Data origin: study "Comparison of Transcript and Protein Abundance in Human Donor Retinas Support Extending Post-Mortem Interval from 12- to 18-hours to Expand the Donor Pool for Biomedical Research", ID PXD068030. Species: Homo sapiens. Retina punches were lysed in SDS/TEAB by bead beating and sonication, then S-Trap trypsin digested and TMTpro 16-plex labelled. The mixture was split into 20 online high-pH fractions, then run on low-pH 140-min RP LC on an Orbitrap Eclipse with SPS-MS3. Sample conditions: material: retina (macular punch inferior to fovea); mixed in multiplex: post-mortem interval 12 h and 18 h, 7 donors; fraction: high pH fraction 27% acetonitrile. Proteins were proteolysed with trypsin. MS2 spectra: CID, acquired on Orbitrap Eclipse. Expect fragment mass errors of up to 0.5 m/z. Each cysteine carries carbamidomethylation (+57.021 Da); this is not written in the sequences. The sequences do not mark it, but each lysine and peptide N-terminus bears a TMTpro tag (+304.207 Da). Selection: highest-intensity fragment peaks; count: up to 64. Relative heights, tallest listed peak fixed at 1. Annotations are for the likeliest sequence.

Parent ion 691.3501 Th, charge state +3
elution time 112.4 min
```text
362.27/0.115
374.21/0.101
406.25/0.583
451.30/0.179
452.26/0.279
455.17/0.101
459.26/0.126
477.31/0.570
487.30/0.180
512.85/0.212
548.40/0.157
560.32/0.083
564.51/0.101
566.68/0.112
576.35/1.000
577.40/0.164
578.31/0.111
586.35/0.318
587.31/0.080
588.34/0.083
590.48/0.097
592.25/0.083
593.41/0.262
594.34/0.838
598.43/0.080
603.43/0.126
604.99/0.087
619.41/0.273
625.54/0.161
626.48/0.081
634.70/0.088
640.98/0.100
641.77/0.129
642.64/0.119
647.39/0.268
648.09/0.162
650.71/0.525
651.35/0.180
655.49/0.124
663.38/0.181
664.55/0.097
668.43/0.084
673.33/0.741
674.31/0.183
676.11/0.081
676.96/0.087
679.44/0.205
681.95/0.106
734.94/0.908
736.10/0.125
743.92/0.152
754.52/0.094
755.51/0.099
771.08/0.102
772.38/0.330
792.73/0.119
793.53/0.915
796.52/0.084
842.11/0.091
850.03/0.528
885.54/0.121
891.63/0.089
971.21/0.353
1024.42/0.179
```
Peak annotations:
374.21 y3 +NQL
487.30 y4 +L
586.35 y5 +V
772.38 y7 +SV
885.54 y8 +L
452.26 b1 +M[Oxidation]
1024.42 b6
594.34 b7^2+ +Y
650.71 b8^2+ +L
743.92 b10^2+ +SV
793.53 b11^2+ +V
850.03 b12^2+ +L
971.21 b14^2+ +NQ
668.43 y6-17
734.94 b10-18^2+
587.31 y5 13C
Putative IDs:
- M[Oxidation]PCAEDYLSVVLNQL (0.90)
PTMs: oxidation on M1; Calculated mass: 2071.0291 Da; Precursor error: -0.3 ppm; Explained intensity: 41%; Bonds covered: 8 of 14; Protein: Albumin (ALB, P02768); Location: 470-484; Taxon: Homo sapiens; Stretches of unproven order: P2-D6, S9-V10, N13-Q14